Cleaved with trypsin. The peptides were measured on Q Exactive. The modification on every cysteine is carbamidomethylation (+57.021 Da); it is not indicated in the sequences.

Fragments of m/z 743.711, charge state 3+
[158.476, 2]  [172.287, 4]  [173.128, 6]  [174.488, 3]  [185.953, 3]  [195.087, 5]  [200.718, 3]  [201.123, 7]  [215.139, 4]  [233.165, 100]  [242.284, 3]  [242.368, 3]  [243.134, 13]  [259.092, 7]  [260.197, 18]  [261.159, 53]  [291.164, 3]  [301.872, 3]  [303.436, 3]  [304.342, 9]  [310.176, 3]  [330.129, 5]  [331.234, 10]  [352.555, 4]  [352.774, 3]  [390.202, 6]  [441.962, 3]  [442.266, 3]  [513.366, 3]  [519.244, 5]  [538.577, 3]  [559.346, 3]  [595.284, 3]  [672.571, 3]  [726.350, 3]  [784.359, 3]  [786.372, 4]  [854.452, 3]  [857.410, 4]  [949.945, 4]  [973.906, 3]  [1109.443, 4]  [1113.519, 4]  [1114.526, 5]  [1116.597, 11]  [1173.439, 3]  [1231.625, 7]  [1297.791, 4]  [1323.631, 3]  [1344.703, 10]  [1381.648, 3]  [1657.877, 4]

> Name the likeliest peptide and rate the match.
1. FLEEAGHTIDGGTRGEVEAIK (prob. 99%)

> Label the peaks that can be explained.
y(2) (260.197), y(3) (331.234), y(5) (559.346), y(11) (1116.597), y(12) (1231.625), y(13) (1344.703), b(2) (261.159), b(3) (390.202), b(4) (519.244), b(7) (784.359), b(10) (1113.519), b(18)²⁺ (949.945), y(4)-H2O (442.266), a(2) (233.165), int GH (195.087), int TI (215.139), int LE (243.134), int EE (259.092), int EEA (330.129), b(10) iso1 (1114.526)

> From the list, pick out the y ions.
y2, y3, y5, y11, y12 and y13.